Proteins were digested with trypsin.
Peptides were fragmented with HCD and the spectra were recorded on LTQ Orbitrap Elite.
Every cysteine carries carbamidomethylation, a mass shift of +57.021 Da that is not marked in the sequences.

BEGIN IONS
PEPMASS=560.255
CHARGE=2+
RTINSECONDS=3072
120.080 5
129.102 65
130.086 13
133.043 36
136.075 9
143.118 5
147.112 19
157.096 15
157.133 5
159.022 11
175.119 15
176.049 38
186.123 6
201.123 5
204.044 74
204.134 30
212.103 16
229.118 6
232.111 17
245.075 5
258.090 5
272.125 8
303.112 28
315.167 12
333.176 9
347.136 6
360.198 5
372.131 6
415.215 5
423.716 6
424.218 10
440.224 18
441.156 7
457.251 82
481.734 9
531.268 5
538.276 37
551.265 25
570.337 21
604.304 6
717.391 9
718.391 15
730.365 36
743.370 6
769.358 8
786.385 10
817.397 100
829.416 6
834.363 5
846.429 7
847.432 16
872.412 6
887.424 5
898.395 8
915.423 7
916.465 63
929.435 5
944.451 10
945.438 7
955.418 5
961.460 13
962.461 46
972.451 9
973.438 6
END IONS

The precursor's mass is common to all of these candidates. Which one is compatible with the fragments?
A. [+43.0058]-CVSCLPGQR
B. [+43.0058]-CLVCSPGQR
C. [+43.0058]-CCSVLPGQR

Answer: A, [+43.0058]-CVSCLPGQR.

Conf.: probable, 90%
Ion assignments: {"175.119": "y1+", "360.198": "y3+", "457.251": "y4+", "570.337": "y5+", "730.365": "y6+", "817.397": "y7+", "916.465": "y8+", "204.044": "b1+", "303.112": "b2+", "440.224": "y4-NH3+", "372.131": "b3-H2O+", "176.049": "a1+", "347.136": "int VSC", "133.043": "immonium C(cam)"}